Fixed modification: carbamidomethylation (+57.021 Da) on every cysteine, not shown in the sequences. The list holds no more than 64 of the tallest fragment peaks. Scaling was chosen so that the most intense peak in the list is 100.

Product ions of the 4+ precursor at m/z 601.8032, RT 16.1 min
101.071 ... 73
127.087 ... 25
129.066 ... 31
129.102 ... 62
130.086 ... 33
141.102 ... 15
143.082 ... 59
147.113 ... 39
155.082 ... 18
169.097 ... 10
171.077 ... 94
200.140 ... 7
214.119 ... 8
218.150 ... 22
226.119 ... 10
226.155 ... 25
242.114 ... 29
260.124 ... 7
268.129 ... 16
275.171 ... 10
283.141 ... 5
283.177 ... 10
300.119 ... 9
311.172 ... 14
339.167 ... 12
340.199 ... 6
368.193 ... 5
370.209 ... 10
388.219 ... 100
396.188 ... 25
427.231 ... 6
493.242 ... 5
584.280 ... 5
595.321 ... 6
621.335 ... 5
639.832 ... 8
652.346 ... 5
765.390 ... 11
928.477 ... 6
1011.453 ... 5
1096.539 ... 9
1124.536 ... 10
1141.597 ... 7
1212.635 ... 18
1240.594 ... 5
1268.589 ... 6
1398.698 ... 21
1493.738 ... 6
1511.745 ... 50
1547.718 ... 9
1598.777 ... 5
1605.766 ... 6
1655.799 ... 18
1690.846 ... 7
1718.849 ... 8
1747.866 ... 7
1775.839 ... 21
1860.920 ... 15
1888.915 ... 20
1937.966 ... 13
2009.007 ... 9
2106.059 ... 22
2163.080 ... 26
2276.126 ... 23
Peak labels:
y(1) 147.113
y(2) 218.150
y(3) 275.171
y(4) 388.219
y(10) 928.477
y(12) 1141.597
y(13) 1212.635
y(15) 1398.698
y(16) 1511.745
y(17) 1598.777
y(18) 1655.799
y(21) 1937.966
y(22) 2009.007
y(23) 2106.059
y(24) 2163.080
y(25) 2276.126
b(2) 129.066
b(3) 242.114
b(5) 396.188
b(20) 1775.839
y(1)-H2O 129.102
y(1)-NH3 130.086
y(2)-H2O 200.140
y(4)-H2O 370.209
y(16)-H2O 1493.738
a(2) 101.071
a(3) 214.119
a(5) 368.193
int GP-CO 127.087
int PA-CO 141.102
int P[+15.9949]G-CO 143.082
int GP 155.082
int PA 169.097
int P[+15.9949]G 171.077
int GPA 226.119
int PK 226.155
int P[+15.9949]GP 268.129
int GPAG 283.141
int GPK 283.177
int P[+15.9949]GE 300.119
int AP[+15.9949]GP 339.167
int GPKG 340.199
int P[+15.9949]GPAGP 493.242
int P[+15.9949]GEAGR 584.280
Possible sequences: {"GAP[+15.9949]GPAGPKGSP[+15.9949]GEAGRP[+15.9949]GEAGLP[+15.9949]GAK": "40%", "GAPGP[+15.9949]AGPKGSP[+15.9949]GEAGRP[+15.9949]GEAGLP[+15.9949]GAK": "20%", "something else": "40%"}
The doubt is over which residue is modified.
Measured neutral mass: 2403.184 Da

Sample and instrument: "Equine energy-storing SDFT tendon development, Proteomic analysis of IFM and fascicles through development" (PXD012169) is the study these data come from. Organism(s): Equus caballus. Sample conditions: material: superficial digital flexor tendon fascicles; time: 1-2 years. Cleaved with trypsin. The spectra were recorded on Q Exactive.